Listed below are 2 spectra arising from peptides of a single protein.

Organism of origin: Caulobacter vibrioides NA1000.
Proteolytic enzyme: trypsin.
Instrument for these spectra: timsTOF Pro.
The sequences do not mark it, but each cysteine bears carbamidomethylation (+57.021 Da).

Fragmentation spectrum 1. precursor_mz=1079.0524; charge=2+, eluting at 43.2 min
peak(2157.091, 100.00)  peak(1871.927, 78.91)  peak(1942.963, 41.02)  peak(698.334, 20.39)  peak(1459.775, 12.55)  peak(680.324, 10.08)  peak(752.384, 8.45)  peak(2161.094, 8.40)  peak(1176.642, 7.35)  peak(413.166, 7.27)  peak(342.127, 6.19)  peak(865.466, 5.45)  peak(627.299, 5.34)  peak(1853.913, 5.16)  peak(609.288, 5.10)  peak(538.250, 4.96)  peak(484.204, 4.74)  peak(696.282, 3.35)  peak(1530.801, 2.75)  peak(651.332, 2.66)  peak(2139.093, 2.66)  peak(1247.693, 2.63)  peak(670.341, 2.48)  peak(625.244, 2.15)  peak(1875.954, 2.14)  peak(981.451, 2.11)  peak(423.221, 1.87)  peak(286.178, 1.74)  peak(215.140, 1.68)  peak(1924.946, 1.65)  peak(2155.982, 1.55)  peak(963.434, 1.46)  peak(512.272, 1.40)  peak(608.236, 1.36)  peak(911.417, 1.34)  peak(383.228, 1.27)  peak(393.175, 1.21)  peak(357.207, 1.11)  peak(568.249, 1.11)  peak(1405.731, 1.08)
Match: TIAPEDAPDAPTIITIDFEK (near certain, 99%)
Fragment ions: 215.140 = b2, 286.178 = b3, 342.127 = int PED, 383.228 = b4, 413.166 = int APED, 423.221 = y3, 512.272 = b5, 538.250 = y4, 609.288 = b6-H2O, 625.244 = int PEDAPD, 627.299 = b6, 651.332 = y5, 670.341 = a7, 680.324 = b7-H2O, 698.334 = b7, 752.384 = y6, 865.466 = y7, 963.434 = b10-H2O, 981.451 = b10, 1176.642 = y10, 1247.693 = y11, 1405.731 = b14, 1459.775 = y13, 1530.801 = y14, 1853.913 = y17-H2O, 1871.927 = y17, 1924.946 = y18-H2O, 1942.963 = y18, 2157.091 = prec

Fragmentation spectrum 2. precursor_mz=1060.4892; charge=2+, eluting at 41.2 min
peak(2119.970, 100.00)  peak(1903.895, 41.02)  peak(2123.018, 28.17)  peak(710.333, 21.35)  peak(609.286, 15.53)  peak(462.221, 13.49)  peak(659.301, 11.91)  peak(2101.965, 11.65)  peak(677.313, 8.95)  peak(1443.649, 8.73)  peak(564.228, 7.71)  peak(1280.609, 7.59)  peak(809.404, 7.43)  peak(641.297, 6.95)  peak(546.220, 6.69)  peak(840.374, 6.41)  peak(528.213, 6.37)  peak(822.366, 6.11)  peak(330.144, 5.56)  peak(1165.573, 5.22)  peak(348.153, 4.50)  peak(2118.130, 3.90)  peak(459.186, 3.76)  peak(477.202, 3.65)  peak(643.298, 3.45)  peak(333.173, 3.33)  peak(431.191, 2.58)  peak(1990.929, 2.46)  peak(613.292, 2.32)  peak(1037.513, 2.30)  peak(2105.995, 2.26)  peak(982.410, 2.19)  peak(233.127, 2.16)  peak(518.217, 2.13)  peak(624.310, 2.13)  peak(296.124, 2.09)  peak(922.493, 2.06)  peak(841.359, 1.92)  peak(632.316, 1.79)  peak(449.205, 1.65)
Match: ESPYSLYDQDLVTFEEGK (near certain, 99%)
Fragment ions: 296.124 = b3-H2O, 330.144 = int SPY-H2O, 333.173 = y3, 348.153 = int SPY, 449.205 = a4, 459.186 = b4-H2O, 462.221 = y4, 477.202 = b4, 546.220 = b5-H2O, 564.228 = b5, 609.286 = y5, 659.301 = b6-H2O, 677.313 = b6, 710.333 = y6, 809.404 = y7, 822.366 = b7-H2O, 840.374 = b7, 922.493 = y8, 1037.513 = y9, 1165.573 = y10, 1280.609 = y11, 1443.649 = y12, 1903.895 = y16, 1990.929 = y17, 2119.970 = prec

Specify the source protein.
Argininosuccinate synthase (argG, B8GXL9).

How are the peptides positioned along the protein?
TIAPEDAPDAPTIITIDFEK (213-232), ESPYSLYDQDLVTFEEGK (362-379).

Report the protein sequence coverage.
Together they cover 38 out of 408 residues (9%).